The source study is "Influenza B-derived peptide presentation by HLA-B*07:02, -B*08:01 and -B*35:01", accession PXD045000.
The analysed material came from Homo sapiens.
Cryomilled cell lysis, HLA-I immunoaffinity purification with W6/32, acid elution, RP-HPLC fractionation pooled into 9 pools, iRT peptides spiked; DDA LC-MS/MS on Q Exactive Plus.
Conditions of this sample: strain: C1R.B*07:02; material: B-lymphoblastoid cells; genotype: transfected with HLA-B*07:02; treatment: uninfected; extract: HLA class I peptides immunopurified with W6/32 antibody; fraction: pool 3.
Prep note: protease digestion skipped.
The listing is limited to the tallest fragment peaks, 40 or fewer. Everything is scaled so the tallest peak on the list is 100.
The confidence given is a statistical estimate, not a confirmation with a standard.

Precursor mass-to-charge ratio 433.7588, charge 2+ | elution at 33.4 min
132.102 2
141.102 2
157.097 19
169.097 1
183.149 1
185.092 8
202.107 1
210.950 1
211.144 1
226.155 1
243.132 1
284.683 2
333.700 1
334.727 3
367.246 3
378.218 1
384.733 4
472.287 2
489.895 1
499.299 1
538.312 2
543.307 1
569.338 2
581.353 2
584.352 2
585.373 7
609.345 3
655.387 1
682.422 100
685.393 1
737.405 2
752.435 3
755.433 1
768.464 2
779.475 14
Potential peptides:
  SPPIRPSL: 80%
  SPLRSPPL: 10%
  PSPLSPRL: 5%
The fragments do not clearly separate these candidates.
Peak annotations under the best match: y1 = 132.102, y4 = 472.287, y5 = 585.373, y6 = 682.422, y7 = 779.475, b2 = 185.092, a2 = 157.097, int PI-CO = 183.149, int PI = 211.144, int PIR = 367.246